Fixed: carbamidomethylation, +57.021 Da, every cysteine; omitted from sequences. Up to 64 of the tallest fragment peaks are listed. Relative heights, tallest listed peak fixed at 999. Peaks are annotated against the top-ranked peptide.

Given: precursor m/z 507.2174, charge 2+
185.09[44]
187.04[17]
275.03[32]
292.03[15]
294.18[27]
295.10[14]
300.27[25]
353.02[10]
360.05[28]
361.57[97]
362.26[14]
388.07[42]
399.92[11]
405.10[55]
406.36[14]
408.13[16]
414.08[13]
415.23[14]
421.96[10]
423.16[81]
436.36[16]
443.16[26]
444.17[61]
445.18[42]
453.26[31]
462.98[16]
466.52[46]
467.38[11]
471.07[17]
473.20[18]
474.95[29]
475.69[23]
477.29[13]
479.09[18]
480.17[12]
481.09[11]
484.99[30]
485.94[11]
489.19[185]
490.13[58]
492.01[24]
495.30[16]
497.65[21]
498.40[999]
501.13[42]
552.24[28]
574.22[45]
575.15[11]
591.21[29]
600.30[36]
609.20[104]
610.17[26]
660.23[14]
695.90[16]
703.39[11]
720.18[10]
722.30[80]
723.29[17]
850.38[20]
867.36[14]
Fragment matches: y2 (294.18); y3 (423.16); y4 (552.24); y5 (609.20); y6 (722.30); y6++ (361.57); y7++ (443.16); b2-NH3 (275.03); b3-NH3 (388.07); b4-H2O (444.17); b5-NH3 (574.22); b7-NH3 (850.38); prec-H2O++ (498.40); b5-NH3 M+1 (575.15); y5 M+1 (610.17); y6 M+1 (723.29)
Top candidate: QM[Dioxidation]LGEEM[Oxidation]K - 0.90
PTMs: dioxidation on M2 and oxidation on M7
Error: -0.3 ppm
Share of listed intensity explained: 60%
Bond coverage: 6 of 7
Protein's organism: Escherichia coli
Observed mass: 1012.420 Da

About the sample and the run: This one is from Escherichia coli. The study asks how formylation or acetylation of initiator methionines affects their oxidation and their enzymatic reduction by methionine sulfoxide reductases. These two runs appear to be in vitro assays of a formylated MobB N-terminal substrate reduced by MsrA or by MsrB. Conditions of this sample: method: C18 nanoLC, Orbitrap Fusion Lumos, positive mode, DDA CID. Proteins were cut into peptides with trypsin. The method of fragmentation was CID. Fragment m/z values are accurate only to about 0.5.